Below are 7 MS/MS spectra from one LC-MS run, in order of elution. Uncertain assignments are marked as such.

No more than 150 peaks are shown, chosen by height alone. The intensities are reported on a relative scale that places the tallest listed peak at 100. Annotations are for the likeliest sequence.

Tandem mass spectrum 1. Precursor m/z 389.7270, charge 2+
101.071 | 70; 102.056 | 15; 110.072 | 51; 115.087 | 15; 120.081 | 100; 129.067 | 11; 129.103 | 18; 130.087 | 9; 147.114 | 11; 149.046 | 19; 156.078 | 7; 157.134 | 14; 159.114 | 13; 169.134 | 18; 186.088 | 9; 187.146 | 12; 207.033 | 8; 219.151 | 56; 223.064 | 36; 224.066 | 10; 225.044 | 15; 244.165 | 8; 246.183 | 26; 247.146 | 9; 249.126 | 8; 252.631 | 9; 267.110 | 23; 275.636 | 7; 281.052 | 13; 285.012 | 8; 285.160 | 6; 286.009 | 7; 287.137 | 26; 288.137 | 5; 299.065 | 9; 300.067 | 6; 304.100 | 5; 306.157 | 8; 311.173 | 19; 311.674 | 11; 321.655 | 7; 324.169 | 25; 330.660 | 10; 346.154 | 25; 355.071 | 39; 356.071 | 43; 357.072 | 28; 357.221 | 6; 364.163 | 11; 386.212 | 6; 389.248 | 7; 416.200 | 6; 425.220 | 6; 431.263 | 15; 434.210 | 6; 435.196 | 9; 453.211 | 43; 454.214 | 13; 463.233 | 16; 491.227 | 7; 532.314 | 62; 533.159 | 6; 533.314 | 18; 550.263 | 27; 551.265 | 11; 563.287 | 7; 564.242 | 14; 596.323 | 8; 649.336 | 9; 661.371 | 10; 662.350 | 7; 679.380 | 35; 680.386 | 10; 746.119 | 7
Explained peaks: 147.114 y1 +K, 246.183 y2 +V, 431.263 y4 +GQ, 532.314 y5 +T, 679.380 y6 +F, 247.146 b2 +VF, 129.103 y1-H2O, 130.087 y1-NH3, 661.371 y6-H2O, 662.350 y6-NH3, 219.151 a2, 287.137 internal-TGQ, 434.210 internal-FTGQ, 101.071 imm Q, 120.081 imm F, 533.314 y5 iso1, 680.386 y6 iso1
Match: VFTGQVK - probable
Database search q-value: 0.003; Precursor neutral mass: 777.439 Da

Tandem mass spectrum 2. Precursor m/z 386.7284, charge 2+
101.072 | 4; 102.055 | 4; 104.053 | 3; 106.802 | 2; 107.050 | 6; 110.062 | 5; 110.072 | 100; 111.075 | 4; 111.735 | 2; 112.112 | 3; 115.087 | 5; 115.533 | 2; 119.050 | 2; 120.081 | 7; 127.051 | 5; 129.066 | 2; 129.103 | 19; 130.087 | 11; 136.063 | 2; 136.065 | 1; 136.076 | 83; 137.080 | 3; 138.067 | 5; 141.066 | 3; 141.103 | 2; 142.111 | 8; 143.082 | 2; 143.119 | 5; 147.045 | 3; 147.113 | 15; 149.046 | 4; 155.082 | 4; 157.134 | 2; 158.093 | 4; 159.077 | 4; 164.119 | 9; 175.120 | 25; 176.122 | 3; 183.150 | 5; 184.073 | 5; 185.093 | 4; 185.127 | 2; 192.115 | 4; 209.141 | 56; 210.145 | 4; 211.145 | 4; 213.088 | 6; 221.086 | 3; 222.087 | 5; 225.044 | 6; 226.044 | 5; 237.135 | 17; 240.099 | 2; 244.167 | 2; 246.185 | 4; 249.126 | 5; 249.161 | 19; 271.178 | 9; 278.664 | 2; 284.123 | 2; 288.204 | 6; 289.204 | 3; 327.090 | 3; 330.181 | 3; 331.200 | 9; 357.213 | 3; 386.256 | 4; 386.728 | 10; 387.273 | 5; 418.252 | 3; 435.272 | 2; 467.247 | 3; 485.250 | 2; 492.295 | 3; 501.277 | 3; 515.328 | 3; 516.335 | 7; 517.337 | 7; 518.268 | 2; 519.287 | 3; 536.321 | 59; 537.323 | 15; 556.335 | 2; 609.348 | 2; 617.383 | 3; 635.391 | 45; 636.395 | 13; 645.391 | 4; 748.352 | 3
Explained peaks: no ion series assigned
Match: unknown
Precursor neutral mass: 771.442 Da

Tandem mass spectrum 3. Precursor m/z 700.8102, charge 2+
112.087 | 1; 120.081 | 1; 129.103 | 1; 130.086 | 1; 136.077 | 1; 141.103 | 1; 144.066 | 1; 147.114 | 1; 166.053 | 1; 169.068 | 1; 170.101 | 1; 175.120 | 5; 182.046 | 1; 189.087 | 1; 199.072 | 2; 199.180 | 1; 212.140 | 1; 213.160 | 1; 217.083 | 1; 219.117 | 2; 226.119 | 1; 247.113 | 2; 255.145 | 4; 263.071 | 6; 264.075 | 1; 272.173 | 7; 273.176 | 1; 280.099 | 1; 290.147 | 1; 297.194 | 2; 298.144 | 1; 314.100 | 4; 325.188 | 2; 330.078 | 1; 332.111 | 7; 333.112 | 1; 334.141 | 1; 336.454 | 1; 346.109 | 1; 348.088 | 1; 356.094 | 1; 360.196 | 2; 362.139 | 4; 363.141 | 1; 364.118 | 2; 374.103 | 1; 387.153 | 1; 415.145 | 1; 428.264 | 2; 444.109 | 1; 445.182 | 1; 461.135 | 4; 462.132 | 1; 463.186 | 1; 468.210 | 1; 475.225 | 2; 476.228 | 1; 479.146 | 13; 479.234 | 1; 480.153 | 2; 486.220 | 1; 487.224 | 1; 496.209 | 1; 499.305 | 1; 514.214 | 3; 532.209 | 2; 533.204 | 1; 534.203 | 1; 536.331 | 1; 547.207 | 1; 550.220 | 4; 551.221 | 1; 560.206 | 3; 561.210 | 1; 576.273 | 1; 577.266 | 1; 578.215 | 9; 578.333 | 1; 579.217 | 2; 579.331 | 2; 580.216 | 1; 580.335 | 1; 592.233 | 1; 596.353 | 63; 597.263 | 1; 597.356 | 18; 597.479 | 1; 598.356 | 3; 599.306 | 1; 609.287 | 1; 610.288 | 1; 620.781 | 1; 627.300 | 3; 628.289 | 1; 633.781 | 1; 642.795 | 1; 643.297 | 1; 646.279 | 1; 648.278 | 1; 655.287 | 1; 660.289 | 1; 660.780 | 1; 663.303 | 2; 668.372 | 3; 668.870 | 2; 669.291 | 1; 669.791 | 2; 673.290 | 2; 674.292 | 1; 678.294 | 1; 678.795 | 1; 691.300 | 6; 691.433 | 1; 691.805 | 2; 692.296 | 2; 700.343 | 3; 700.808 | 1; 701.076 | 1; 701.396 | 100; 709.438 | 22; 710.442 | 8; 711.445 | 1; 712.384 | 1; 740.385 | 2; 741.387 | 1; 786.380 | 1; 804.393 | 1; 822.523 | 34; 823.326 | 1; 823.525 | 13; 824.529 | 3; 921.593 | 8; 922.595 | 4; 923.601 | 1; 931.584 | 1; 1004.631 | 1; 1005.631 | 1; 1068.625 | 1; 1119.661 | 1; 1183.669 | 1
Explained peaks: no ion series assigned
Match: not identified
Precursor neutral mass: 1399.606 Da
Some peaks fit a peptide that may have been co-isolated: DTDM(ox)VLIPAGVPR, 2+, precursor 700.37. Ions: 175.120 y1, 217.083 b2, 272.173 y2, 332.111 b3, 428.264 y4, 479.146 b4, 578.215 b5, 596.353 y6, 691.300 b6, 709.438 y7, 822.523 y8, 921.593 y9, 1068.625 y10

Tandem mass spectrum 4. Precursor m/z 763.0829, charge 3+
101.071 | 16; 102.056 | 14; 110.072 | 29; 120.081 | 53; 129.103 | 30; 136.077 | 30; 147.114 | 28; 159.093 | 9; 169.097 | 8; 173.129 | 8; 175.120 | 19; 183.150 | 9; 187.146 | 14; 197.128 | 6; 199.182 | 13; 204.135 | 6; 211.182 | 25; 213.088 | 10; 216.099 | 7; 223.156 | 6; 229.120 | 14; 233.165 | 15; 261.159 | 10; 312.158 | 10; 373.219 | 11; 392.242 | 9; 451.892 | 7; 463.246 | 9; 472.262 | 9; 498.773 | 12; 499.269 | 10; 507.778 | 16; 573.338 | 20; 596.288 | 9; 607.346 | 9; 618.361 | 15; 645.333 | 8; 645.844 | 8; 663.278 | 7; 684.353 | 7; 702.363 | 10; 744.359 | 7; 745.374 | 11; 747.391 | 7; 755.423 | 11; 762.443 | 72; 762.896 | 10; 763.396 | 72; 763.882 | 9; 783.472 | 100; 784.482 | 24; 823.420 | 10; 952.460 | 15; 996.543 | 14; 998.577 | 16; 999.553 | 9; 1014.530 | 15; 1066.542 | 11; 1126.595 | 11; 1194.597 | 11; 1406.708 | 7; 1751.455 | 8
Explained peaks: no ion series assigned
Match: not identified
Precursor neutral mass: 2286.227 Da

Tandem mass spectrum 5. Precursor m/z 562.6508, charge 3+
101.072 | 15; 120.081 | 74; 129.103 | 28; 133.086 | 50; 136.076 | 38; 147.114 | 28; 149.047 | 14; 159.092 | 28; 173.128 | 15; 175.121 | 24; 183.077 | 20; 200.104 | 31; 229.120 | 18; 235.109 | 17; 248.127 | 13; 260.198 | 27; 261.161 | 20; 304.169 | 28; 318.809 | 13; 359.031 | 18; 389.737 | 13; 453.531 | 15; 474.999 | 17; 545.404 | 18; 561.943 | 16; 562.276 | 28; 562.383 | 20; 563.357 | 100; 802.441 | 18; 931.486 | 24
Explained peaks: no ion series assigned
Match: no reliable match
Precursor neutral mass: 1684.931 Da

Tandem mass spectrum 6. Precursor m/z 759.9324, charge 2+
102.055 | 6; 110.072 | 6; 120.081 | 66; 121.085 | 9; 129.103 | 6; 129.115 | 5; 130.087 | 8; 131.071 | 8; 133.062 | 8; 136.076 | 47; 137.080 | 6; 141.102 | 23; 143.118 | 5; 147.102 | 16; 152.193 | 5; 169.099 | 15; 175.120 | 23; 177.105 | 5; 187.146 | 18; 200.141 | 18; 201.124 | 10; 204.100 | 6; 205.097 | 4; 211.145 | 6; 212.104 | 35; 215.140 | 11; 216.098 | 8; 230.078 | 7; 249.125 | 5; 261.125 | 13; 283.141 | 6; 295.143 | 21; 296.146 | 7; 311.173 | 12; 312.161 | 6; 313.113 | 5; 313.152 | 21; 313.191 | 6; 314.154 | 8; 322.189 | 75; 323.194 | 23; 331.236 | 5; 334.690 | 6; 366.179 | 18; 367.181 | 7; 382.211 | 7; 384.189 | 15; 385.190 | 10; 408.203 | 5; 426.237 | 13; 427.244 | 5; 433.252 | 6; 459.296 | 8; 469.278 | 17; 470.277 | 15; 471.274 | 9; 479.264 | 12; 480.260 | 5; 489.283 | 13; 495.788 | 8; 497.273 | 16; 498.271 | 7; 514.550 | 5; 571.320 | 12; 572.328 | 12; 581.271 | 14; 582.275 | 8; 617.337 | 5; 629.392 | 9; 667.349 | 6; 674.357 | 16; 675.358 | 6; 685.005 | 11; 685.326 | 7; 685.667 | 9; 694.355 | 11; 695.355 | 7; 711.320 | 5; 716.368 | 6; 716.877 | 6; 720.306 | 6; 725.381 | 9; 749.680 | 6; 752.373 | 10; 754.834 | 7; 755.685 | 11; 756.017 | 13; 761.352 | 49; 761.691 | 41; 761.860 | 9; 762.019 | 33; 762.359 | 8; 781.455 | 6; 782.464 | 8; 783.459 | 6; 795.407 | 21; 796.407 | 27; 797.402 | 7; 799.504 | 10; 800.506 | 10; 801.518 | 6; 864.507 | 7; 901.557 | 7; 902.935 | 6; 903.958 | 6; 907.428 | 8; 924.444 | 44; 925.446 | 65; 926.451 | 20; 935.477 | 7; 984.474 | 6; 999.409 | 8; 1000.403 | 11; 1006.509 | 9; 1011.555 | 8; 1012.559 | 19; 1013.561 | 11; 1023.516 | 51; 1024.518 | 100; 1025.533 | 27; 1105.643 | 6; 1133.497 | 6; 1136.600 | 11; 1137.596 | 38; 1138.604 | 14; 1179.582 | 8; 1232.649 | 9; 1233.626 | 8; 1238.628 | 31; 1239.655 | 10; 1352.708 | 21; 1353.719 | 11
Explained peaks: no ion series assigned
Match: no confident match
Precursor neutral mass: 1517.850 Da

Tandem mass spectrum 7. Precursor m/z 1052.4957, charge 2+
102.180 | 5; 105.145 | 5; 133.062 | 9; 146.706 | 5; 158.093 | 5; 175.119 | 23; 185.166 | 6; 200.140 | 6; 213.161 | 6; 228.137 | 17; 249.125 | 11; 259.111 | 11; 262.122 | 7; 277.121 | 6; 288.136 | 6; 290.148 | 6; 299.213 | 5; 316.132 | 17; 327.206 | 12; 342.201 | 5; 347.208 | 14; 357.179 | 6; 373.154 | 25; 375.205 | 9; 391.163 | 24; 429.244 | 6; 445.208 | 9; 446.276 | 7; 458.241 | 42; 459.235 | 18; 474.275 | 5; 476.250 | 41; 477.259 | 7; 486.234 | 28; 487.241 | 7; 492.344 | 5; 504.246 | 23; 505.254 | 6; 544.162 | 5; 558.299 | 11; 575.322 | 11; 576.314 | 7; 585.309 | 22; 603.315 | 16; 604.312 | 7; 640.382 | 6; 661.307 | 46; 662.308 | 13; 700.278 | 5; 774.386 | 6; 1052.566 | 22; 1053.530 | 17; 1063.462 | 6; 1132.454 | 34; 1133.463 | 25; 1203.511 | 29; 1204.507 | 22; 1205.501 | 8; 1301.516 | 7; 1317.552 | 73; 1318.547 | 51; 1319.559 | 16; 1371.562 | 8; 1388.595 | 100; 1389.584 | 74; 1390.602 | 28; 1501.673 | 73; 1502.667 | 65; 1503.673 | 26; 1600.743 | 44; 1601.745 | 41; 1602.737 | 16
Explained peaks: no ion series assigned
Match: no peptide assigned
Precursor neutral mass: 2102.977 Da

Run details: Sample: Saccharomyces cerevisiae. Experimental condition: material: mitochondria; genotype: wild type; method: Orbitrap Exploris 480, DDA positive mode. The proteins were cleaved with trypsin. Ion dissociation was performed by HCD.